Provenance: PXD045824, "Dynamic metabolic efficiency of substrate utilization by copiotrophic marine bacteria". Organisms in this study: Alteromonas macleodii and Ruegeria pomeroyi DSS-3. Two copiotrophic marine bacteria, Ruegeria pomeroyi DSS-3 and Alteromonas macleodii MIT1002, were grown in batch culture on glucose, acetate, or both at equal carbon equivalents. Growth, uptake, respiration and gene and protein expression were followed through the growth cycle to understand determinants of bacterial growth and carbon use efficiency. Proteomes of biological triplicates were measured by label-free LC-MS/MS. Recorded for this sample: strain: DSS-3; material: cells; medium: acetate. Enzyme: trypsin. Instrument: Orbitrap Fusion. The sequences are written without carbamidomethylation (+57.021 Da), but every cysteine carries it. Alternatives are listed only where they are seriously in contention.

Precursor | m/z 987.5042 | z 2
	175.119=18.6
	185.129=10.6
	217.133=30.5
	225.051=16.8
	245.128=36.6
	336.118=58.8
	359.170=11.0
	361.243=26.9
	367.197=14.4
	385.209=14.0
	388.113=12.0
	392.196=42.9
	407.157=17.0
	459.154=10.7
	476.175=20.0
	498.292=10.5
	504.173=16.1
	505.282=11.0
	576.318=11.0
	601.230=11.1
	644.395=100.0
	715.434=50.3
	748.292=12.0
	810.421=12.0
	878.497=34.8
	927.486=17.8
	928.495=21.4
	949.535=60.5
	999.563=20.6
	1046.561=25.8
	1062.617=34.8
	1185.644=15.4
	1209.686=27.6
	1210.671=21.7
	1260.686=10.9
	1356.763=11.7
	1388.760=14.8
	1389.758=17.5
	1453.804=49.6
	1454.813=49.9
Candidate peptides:
* DGYANPFFIAYAPSVTLK	99%
PTMs: none
Molecular formula: C95H136N20O26
Calculated mass: 1972.9935 Da
Explained intensity: 73%
Neutral mass: 1972.994 Da
Order not fixed by the main ion series: D1-Y3, P13-V15, T16-K18
Marked peaks: 644.395 = y6 | 949.535 = y9 | 336.118 = b3 | 715.434 = y7 | 1454.813 = y13 13C | 1453.804 = y13 | 392.196 = internal PFF | 245.128 = internal PF | 878.497 = y8 | 1062.617 = y10 | 217.133 = internal PF-28 | 1209.686 = y11 | 361.243 = y3 | 407.157 = b4 | 504.173 = b5-17 | 385.209 = internal PSVT | 748.292 = b7-17 | 1356.763 = y12 | 601.230 = b6-17 | 359.170 = internal NPF | 576.318 = internal PFFIA | 505.282 = internal PFFI | 185.129 = internal IA | 498.292 = internal PSVTL